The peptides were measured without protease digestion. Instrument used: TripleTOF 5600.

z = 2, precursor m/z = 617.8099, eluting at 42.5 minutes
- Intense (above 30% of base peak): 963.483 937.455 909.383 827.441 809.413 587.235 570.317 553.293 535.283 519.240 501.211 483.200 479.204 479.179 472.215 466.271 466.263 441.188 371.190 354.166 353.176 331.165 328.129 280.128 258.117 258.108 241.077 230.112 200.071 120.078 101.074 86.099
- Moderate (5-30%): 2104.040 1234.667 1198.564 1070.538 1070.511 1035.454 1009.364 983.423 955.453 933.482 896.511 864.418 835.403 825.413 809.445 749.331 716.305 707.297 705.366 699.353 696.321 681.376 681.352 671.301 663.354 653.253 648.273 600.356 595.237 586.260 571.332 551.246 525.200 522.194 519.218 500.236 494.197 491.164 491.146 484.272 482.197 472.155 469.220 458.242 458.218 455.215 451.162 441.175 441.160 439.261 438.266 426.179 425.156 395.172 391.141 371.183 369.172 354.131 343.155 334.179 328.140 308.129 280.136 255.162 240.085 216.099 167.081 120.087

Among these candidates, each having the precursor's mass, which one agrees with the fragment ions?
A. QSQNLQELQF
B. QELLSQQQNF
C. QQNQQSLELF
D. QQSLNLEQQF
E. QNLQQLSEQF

Chosen: B (QELLSQQQNF). For the b and y ions, the match counts are 2 for A, 5 for B, 0 for C, 1 for D and 0 for E.

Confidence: 0.99
Peak identities:
imm. F 120.078
a2 230.112
b2 258.108
y2 280.128
b3-H2O 353.176
b3-NH3 354.166
b3 371.190
b4-H2O 466.263
int. SQQQ 472.215
b4 484.272
y4-NH3 519.218
b5-H2O 553.293
b6-H2O 681.352
b7-H2O 809.413
y7 864.418